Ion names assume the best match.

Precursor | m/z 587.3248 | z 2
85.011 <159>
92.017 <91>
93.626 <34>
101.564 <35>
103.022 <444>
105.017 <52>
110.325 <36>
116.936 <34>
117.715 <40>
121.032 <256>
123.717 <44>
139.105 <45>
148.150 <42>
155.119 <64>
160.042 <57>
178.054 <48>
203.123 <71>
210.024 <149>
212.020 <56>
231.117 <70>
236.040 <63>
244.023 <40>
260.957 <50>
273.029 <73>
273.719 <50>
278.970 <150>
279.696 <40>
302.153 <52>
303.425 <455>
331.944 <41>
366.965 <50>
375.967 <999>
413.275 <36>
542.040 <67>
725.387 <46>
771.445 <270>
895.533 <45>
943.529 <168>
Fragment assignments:
- y7, 771.445
- y9, 943.529
- a2, 203.123
- b2, 231.117
- b3, 302.153
Proposed peptide: VMATPTVGNKR
P(correct): 0.90
Calculated mass: 1172.6336 Da
Explained intensity: 14%
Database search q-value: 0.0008
From protein: Uncharacterized protein, isoform A (Dvir\GJ15239, B4MCY7)
Taxon: Drosophila virilis
Neutral mass: 1172.635 Da
Residues whose order the peaks leave open: V1-M2, P5-R11

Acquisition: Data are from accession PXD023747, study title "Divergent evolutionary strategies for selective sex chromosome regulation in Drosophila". The sample was prepared from Drosophila virilis. Sample conditions: treatment: FLAG pull-down of MSL2vir-FLAG; extract: anti-FLAG affinity purification, on-bead tryptic digest. Peptides were produced with trypsin as the protease. Acquired on Q Exactive HF with HCD.